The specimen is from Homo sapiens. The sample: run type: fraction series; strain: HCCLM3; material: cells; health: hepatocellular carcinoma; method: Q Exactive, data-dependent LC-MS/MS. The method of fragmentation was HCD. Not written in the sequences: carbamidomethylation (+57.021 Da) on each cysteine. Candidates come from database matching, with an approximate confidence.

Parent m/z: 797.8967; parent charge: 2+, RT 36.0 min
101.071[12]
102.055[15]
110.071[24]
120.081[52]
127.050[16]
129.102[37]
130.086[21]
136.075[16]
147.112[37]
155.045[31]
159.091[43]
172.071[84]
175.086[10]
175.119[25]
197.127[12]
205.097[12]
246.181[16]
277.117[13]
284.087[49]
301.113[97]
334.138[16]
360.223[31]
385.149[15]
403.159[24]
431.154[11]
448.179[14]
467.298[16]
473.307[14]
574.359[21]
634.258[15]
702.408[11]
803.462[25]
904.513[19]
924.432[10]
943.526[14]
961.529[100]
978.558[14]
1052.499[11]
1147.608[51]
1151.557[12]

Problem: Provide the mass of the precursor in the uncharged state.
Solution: With 1.00728 as the proton mass, (m/z − 1.00728) × 2 = 1593.779 Da.

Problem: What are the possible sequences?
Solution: GNEFWGTTQTLNVK, 99%

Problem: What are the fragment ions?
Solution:
imm Q	101.07
imm E	102.06
imm F	120.08
y1-18	129.10
y1-17	130.09
y1	147.11
b2-17	155.05
imm W	159.09
b2	172.07
y2	246.18
int EF	277.12
b3-17	284.09
b3	301.11
y3	360.22
b4-17	431.15
b4	448.18
y4	473.31
y5	574.36
b5	634.26
y6	702.41
y7	803.46
y8	904.51
y9-18	943.53
y9	961.53
y10	1147.61

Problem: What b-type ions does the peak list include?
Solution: b2, b3, b4 and b5.

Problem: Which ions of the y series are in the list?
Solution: y1, y2, y3, y4, y5, y6, y7, y8, y9 and y10.

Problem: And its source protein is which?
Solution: Cytoplasmic dynein 2 intermediate chain 1 (DYNC2I1, Q8WVS4), residues 854 to 867.